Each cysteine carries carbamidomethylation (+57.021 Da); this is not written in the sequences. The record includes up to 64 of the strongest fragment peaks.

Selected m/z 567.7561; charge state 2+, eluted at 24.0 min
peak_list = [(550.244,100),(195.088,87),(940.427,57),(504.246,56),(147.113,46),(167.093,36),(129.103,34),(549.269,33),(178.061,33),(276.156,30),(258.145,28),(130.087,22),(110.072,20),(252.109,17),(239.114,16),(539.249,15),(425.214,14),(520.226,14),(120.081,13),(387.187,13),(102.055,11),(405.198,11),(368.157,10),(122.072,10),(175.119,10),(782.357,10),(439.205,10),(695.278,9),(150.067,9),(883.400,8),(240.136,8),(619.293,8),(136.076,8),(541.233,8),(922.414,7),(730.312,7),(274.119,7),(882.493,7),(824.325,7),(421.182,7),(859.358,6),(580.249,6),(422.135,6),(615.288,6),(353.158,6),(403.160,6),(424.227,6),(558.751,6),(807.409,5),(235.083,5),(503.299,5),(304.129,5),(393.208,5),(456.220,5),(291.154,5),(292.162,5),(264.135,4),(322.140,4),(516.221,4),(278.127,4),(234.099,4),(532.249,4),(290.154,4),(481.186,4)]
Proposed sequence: GHGTYVDEEK [0.99]
Modified residues: none; Calculated mass: 1133.4989 Da; Bonds covered: 9 of 9; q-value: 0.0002; Residues whose order the peaks leave open: none
Fragment assignments: 102.055 -> imm(E), 110.072 -> imm(H), 129.103 -> y1-H2O, 130.087 -> y1-NH3, 136.076 -> imm(Y), 147.113 -> y1, 167.093 -> a2, 195.088 -> b2, 234.099 -> b3-H2O, 252.109 -> b3, 258.145 -> y2-H2O, 276.156 -> y2, 304.129 -> GTY-H2O internal, 322.140 -> GTY internal, 353.158 -> b4, 387.187 -> y3-H2O, 405.198 -> y3, 421.182 -> b8-H2O^2+, 516.221 -> b5, 520.226 -> y4, 539.249 -> y9^2+, 558.751 -> parent-H2O^2+, 615.288 -> b6, 619.293 -> y5, 730.312 -> b7, 782.357 -> y6, 859.358 -> b8, 883.400 -> y7, 922.414 -> y8-H2O, 940.427 -> y8

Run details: Sample conditions: organism: Gallus gallus; fraction: high-pH fraction 7. Protease used: trypsin. Acquisition details: instrument Q Exactive, fragmentation HCD.